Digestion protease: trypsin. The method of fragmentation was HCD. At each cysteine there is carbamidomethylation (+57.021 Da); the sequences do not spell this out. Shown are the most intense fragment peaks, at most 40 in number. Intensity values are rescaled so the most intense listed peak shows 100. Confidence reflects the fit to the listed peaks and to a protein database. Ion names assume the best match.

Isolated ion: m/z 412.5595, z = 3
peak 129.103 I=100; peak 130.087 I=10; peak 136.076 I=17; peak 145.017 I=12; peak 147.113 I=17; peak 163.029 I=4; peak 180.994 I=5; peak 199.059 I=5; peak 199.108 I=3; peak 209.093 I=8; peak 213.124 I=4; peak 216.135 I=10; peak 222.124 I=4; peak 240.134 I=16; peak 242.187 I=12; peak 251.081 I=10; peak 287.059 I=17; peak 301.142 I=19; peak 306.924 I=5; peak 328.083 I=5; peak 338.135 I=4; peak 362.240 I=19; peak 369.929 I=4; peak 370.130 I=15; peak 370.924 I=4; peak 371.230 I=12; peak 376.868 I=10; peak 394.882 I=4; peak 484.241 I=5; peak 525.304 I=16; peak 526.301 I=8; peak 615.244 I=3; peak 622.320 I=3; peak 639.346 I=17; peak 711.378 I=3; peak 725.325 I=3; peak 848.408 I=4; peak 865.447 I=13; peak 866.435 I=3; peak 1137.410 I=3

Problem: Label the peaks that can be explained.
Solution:
147.11 → y(1)
362.24 → y(3)
525.30 → y(4)
639.35 → y(5)
865.45 → y(7)
242.19 → b(2)
371.23 → b(3)
129.10 → y(1)-H2O
130.09 → y(1)-NH3
622.32 → y(5)-NH3
484.24 → internal-KEPE
136.08 → imm Y

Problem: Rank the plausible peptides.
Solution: IKEPENYSKK
Est. probability: 99%

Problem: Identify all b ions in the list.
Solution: b2 and b3.

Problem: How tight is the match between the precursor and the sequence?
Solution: m/z calculated: 412.5592. Resulting error: +0.7 ppm.

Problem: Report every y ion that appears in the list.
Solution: y1, y3, y4, y5 and y7.